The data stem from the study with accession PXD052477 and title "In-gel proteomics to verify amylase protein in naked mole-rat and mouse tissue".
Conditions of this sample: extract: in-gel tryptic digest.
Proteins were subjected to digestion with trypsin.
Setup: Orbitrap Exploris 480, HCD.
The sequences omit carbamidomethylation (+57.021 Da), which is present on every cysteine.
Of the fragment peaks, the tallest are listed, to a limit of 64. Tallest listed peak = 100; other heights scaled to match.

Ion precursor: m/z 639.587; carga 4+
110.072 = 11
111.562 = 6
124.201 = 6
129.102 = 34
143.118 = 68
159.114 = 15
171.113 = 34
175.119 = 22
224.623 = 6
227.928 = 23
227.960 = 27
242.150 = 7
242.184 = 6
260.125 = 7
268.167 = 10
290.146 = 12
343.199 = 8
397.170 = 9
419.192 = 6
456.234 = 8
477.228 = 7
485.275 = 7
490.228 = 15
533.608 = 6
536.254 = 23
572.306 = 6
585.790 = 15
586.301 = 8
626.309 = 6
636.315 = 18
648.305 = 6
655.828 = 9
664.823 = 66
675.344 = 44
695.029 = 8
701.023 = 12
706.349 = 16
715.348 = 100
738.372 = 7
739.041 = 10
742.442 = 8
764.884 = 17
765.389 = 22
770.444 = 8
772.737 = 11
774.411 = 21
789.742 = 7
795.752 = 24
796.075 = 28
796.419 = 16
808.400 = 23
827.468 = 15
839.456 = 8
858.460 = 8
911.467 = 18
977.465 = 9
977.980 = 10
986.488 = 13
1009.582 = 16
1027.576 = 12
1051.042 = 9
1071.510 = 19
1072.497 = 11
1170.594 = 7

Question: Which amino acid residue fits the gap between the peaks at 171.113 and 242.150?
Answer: A difference of 71.037 is observed; it matches alanine (A), residue mass 71.037.

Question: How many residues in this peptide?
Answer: Peptide length = 25 residues.

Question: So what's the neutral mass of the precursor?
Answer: Subtract 1.00728 from the m/z and multiply the result by 4: 2554.319 Da.

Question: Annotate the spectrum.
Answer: 715.35 is y13++, 143.12 is a2+, 664.82 is y12++, 675.34 is y6+, 171.11 is b2+, 795.75 is y23+++, 536.25 is y9++, 808.40 is y15++, 175.12 is y1+, 765.39 is y14++ M+1, 774.41 is y7+, 1071.51 is y9+, 911.47 is y8+, 636.32 is y11++, 764.88 is y14++, 706.35 is y13-H2O++, 1009.58 is b11-H2O+, 827.47 is b9+, 585.79 is y10++, 490.23 is y4+, 986.49 is y19++, 1027.58 is b11+, 290.15 is y2+, 110.07 is immonium H, 977.98 is y19-NH3++, 977.47 is y19-H2O++, 655.83 is y12-H2O++, 397.17 is int VCH, 456.23 is y8++, 770.44 is b8+, 343.20 is b4+, 477.23 is y13+++, 260.13 is int TGT, 242.15 is b3+, 419.19 is y3+

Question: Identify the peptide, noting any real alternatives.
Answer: AVATLKGEGLSVTGTVCHVGKAEDR
Match confidence: almost certain

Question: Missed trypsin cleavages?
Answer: Missed sites: 2, after K6 and K21.

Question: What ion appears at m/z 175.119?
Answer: m/z 175.119 = y1+; the last residue (R), charge 1+.